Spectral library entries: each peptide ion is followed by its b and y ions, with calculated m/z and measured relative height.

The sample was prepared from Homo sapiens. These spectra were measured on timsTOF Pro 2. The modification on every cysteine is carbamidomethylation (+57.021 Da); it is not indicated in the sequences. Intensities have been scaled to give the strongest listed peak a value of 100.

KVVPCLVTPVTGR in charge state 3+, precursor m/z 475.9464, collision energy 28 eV
- 232.1404[62%] (y2)
- 327.2391[22%] (b3)
- 333.1881[52%] (y3)
- 424.2918[39%] (b4)
- 432.2565[60%] (y4)
- 449.2650[39%] (b8++)
- 529.3093[100%] (y5)
- 550.3000[46%] (y10++)
- 584.3225[60%] (b5)
- 626.3601[31%] (b12++)
- 630.3569[56%] (y6)
- 697.4066[45%] (b6)
- 729.4254[10%] (y7)
- 842.5095[24%] (y8)

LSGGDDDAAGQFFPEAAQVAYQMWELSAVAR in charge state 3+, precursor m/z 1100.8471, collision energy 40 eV
- 246.1561[53%] (y2)
- 345.2245[36%] (y3)
- 416.2616[82%] (y4)
- 503.2936[100%] (y5)
- 545.2202[23%] (b6)
- 595.8030[43%] (y10++)
- 616.3777[74%] (y6)
- 660.2471[46%] (b7)
- 677.3347[24%] (y11++)
- 712.8532[10%] (y12++)
- 731.2842[48%] (b8)
- 745.4203[70%] (y7)
- 762.3874[79%] (y13++)
- 802.3214[24%] (b9)
- 931.4996[68%] (y8)
- 987.4014[9%] (b11)
- 1010.5015[26%] (y18++)
- 1062.5400[35%] (y9)
- 1084.0356[23%] (y19++)
- 1134.4698[52%] (b12)
- 1157.5699[48%] (y20++)
- 1190.5986[40%] (y10)
- 1221.5991[61%] (y21++)
- 1281.5382[46%] (b13)
- 1321.1470[53%] (y24++)
- 1353.6620[23%] (y11)
- 1424.6991[41%] (y12)
- 1507.6335[10%] (b15)
- 1523.7675[10%] (y13)
- 1578.6707[59%] (b16)
- 1649.7078[25%] (b17)

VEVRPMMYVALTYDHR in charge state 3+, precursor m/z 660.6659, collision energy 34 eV
- 312.1779[100%] (y2)
- 346.1616[18%] (y5++)
- 422.2144[44%] (b7++)
- 427.2048[21%] (y3)
- 484.2878[36%] (b4)
- 487.7563[28%] (y8++)
- 503.7461[66%] (b8++)
- 553.2803[40%] (b9++)
- 569.2880[7%] (y9++)
- 590.2681[27%] (y4)
- 691.3158[27%] (y5)
- 712.3810[14%] (b6)
- 804.3999[52%] (y6)
- 843.4216[23%] (b7)
- 875.4370[39%] (y7)
- 876.4396[42%] (y14++)
- 940.9609[78%] (y15++)
- 974.5054[19%] (y8)
- 1006.4849[40%] (b8)
- 1105.5533[7%] (b9)
- 1137.5687[7%] (y9)
- 1176.5905[16%] (b10)
- 1289.6744[23%] (b11)

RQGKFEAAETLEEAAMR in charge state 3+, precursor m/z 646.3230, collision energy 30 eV
- 306.1594[11%] (y2)
- 342.1884[64%] (b3)
- 373.7008[38%] (b6++)
- 409.2194[73%] (b7++)
- 444.7379[31%] (b8++)
- 448.2337[100%] (y4)
- 470.2834[34%] (b4)
- 509.2592[33%] (b9++)
- 525.2502[45%] (y9++)
- 559.7831[78%] (b10++)
- 577.2762[89%] (y5)
- 616.3251[67%] (b11++)
- 617.3518[50%] (b5)
- 680.8464[27%] (b12++)
- 706.3188[92%] (y6)
- 746.3944[10%] (b6)
- 780.8863[12%] (b14++)
- 816.4048[21%] (b15++)
- 817.4315[21%] (b7)
- 819.4029[31%] (y7)
- 920.4506[22%] (y8)
- 1017.5112[10%] (b9)
- 1049.4932[10%] (y9)
- 1118.5590[11%] (b10)
- 1120.5303[30%] (y10)
- 1191.5674[12%] (y11)

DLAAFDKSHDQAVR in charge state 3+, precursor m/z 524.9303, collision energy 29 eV
- 229.1183[50%] (b2)
- 300.1554[14%] (b3)
- 363.1881[64%] (y6++)
- 406.7041[76%] (y7++)
- 470.7516[53%] (y8++)
- 473.2831[58%] (y4)
- 493.2405[51%] (b9++)
- 528.2651[100%] (y9++)
- 588.3100[51%] (y5)
- 601.7993[85%] (y10++)
- 637.3178[34%] (y11++)
- 672.8364[24%] (y12++)
- 725.3689[46%] (y6)
- 729.3784[27%] (y13++)
- 812.4009[50%] (y7)
- 940.4959[33%] (y8)
- 1055.5228[8%] (y9)
- 1202.5913[17%] (y10)

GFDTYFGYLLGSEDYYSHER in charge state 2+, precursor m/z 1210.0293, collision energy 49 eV
- 421.1718[31%] (b4)
- 528.2525[61%] (y4)
- 731.3035[56%] (b6)
- 1098.4487[67%] (y8)
- 1177.5564[72%] (b10)
- 1242.5022[100%] (y10)
- 1355.5862[31%] (y11)
- 1688.7551[97%] (y14)

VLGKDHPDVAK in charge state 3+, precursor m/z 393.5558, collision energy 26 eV
- 431.7245[80%] (b8++)
- 432.2453[71%] (y4)
- 455.2431[77%] (y8++)
- 481.2587[77%] (b9++)
- 513.3031[38%] (b5)
- 529.2980[45%] (y5)
- 540.2958[50%] (y10++)
- 781.3839[79%] (y7)
- 909.4789[100%] (y8)
- 966.5003[68%] (y9)